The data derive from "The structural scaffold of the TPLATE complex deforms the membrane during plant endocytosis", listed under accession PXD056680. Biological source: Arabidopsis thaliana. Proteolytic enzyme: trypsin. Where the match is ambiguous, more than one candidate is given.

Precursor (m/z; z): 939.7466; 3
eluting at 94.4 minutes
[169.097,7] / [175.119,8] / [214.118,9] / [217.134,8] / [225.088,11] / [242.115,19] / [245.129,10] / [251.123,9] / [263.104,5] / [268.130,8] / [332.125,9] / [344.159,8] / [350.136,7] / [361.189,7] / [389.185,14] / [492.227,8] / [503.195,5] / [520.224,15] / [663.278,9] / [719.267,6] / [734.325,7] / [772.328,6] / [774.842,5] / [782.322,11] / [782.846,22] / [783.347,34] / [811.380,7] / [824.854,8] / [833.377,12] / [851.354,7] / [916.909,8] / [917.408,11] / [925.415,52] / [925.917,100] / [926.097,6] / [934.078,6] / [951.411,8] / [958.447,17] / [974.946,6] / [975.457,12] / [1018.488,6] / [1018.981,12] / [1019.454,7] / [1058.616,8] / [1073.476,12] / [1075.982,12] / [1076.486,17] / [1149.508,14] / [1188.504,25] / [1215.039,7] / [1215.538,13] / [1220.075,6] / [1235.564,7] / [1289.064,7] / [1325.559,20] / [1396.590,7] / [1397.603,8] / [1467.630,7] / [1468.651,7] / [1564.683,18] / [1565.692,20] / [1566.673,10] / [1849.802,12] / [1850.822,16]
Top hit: [+57.0215]-SPFMFDSVPSTPAAHDDFSNNSFSR
P(correct): 70%
Observed mass: 2816.218 Da
Labelled peaks: int. PA (169.10) | y1 (175.12) | a2 (214.12) | b2 (242.12) | y2-NH3 (245.13) | int. FD (263.10) | int. FDS-H2O (332.13) | int. FDS (350.14) | a3 (361.19) | b3 (389.19) | a4 (492.23) | b4 (520.22) | y11^2 (663.28) | y13^2 (734.33) | b6 (782.32) | y14^2 (782.85) | y14^2 M+1 (783.35) | y7 (811.38) | y15-NH3^2 (824.85) | y15^2 (833.38) | b7-H2O (851.35) | y17-NH3^2 (916.91) | y17-NH3^2 M+1 (917.41) | y17^2 (925.42) | y17^2 M+1 (925.92) | prec-NH3^3 (934.08) | y8 (958.45) | y18^2 (974.95) | y9 (1073.48) | y20^2 (1075.98) | y20^2 M+1 (1076.49) | y21^2 (1149.51) | y10 (1188.50) | y22^2 (1215.04) | y22^2 M+1 (1215.54) | b11-H2O (1235.56) | y11 (1325.56) | y12 (1396.59) | y12 M+1 (1397.60) | y13 (1467.63) | y14 (1564.68) | y14 M+1 (1565.69) | y17 (1849.80)